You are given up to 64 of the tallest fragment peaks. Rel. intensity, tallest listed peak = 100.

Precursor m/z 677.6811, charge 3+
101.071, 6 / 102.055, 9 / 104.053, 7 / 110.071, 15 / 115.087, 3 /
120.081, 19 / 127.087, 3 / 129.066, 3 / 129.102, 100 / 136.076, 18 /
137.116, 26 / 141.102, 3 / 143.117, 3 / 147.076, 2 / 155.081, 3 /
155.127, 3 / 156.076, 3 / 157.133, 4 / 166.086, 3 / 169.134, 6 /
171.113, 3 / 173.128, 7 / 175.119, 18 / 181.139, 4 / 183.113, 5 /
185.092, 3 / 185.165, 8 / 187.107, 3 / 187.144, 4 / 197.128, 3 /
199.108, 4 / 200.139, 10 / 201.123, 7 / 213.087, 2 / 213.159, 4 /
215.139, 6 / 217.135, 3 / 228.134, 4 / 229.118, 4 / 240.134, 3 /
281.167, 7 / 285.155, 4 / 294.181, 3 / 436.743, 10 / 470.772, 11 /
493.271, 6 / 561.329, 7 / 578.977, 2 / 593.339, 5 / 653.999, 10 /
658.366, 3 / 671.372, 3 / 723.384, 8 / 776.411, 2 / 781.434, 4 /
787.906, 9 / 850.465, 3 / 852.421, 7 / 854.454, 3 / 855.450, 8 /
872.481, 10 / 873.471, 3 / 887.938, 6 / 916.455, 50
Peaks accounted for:
102.055,imm. E
104.053,imm. M
120.081,b3-H2O^2+
175.119,y1
183.113,b2-NH3
200.139,b2
240.134,b3-NH3
281.167,y4^2+
436.743,y7^2+
561.329,y4
593.339,y10^2+
723.384,y12^2+
787.906,y13^2+
852.421,y14^2+
855.450,y7-NH3
872.481,y7
887.938,y15^2+
916.455,y16^2+
Top candidate: AKGAEEMETVIPVDVMRR, 0.99
Formula: C85H147N25O28S2
Precursor mass error: -3.6 ppm
Share of listed intensity explained: 37%
Protein: Parkinson disease protein 7 (PARK7, Q99497)
Precursor neutral mass: 2030.021 Da
Order not fixed by the main ion series: A1-K2, M7-E8, T9-I11, P12-D14, V15-R17

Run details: Organism(s): Homo sapiens. The sample: material: cell lysate; method: SILAC, Q Exactive; silac pair: MCF-10A vs MCF-7. Fragmentation used: HCD.